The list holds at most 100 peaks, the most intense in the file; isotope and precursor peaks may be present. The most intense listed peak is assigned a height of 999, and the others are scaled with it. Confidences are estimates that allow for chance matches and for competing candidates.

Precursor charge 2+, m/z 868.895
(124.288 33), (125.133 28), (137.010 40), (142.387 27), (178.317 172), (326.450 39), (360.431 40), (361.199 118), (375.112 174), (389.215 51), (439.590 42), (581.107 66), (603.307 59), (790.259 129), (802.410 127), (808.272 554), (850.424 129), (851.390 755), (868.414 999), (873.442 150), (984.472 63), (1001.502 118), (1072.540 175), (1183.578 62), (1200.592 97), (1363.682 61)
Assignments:
m/z 389.215: y3
m/z 603.307: y5
m/z 802.410: y7
m/z 873.442: y8
m/z 1001.502: y9
m/z 1072.540: y10
m/z 1200.592: y11
m/z 1363.682: y12
m/z 984.472: y9-NH3
m/z 1183.578: y11-NH3
Matches:
1. GNDSYQAQAAQDVQNK 0.99
Formula: C70H109N23O29
Intensity explained: 22%
Cleavages seen: 8 of 15
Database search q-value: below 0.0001
Termini: one end was not made by the enzyme
Order taken from the database: G1-S4, A10-Q11, D12-V13, Q14-K16

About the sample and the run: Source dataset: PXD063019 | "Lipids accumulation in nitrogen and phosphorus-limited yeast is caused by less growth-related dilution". Species in the dataset: Yarrowia lipolytica and Rhodotorula toruloides. Sample conditions: strain: IFO0880; material: cells; method: label-free data-dependent acquisition, Orbitrap Fusion Lumos. Protease for the digest: trypsin. The data were collected using HCD fragmentation.